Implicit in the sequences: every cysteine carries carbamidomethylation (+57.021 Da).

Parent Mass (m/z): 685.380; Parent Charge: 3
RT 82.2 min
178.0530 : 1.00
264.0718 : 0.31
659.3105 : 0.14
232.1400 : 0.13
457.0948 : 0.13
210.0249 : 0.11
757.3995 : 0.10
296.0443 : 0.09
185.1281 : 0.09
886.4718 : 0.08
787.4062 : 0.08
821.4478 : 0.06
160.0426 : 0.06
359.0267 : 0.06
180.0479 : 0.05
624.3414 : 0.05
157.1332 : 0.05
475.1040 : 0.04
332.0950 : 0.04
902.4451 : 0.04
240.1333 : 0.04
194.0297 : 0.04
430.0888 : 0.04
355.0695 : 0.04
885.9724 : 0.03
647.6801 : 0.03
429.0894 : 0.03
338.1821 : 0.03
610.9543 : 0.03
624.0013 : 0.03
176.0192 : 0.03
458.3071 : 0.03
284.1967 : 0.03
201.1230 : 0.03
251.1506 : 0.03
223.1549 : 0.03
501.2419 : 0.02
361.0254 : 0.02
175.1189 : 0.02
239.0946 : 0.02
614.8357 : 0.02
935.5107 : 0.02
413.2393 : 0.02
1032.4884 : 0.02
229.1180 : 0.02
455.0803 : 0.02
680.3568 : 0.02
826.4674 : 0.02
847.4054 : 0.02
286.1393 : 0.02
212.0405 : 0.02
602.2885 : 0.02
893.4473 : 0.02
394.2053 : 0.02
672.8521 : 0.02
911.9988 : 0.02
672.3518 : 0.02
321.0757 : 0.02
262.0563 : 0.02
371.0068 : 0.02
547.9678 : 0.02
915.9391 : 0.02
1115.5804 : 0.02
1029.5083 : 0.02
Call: LAVEKGIDLTQVKGTGPDGR
Match probability: 0.99
Formula: C88H152N26O30 | Intensity explained: 31% | Protein match: Dihydrolipoyllysine-residue acetyltransferase component of pyruvate dehydrogenase complex, mitochondrial (DLAT, P10515) | Protein's organism: Homo sapiens
Assigned peaks:
175.1189  y1
232.1400  y2
501.2419  y5
602.2885  y6
659.3105  y7
787.4062  y8
394.2053  y8++
886.4718  y9
1115.5804  y11
614.8357  y12++
672.3518  y13++
757.3995  y15++
821.4478  y16++
885.9724  y17++
935.5107  y18++
624.0013  y18+++
647.6801  y19+++
185.1281  b2
284.1967  b3
413.2393  b4
826.4674  b8
911.9988  b18++
157.1332  a2
286.1393  internal GID
624.3414  y18+++ isotope
672.8521  y13++ isotope

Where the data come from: The study's record names Homo sapiens and Mus musculus. Digestion protease: trypsin. Acquisition was done on Q Exactive.